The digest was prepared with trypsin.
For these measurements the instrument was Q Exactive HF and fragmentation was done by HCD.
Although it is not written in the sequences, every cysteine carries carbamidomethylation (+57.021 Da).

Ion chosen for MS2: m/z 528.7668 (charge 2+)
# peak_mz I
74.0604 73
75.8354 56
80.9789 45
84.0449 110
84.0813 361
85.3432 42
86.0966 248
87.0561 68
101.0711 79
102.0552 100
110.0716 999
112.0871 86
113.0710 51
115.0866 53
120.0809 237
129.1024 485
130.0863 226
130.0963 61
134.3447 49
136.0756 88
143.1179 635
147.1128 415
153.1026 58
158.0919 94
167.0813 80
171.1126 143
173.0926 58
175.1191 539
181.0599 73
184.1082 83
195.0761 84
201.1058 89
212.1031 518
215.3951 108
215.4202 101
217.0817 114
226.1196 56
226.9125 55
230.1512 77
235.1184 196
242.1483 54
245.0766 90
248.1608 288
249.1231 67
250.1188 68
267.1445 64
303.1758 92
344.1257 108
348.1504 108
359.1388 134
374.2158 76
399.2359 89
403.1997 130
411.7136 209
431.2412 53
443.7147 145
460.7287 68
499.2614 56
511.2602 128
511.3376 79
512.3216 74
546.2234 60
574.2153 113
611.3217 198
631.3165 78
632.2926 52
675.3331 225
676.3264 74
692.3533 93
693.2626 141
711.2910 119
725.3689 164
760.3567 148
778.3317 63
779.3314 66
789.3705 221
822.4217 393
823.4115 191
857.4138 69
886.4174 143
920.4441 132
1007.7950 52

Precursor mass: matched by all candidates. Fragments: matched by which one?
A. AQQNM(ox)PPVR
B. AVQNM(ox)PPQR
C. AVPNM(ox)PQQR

Best fit: C
Matched b and y ions: 2 for A, 5 for B and 8 for C.

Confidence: 99%
Peak identities:
m/z 175.1191: y_1 +R
m/z 303.1758: y_2 +Q
m/z 431.2412: y_3 +Q
m/z 675.3331: y_5 +M(ox)P
m/z 789.3705: y_6 +N
m/z 886.4174: y_7 +P
m/z 443.7147: y_7(2+)
m/z 171.1126: b_2 +AV
m/z 158.0919: y_1-NH3
m/z 511.2602: y_4-NH3
m/z 725.3689: y_6-CH4SO
m/z 822.4217: y_7-CH4SO
m/z 411.7136: y_7-CH4SO(2+)
m/z 153.1026: b_2-H2O
m/z 143.1179: a_2
m/z 359.1388: PNM(ox) internal
m/z 84.0449: Q-NH3 immonium
m/z 87.0561: N immonium
m/z 101.0711: Q immonium
m/z 112.0871: R-NH3 immonium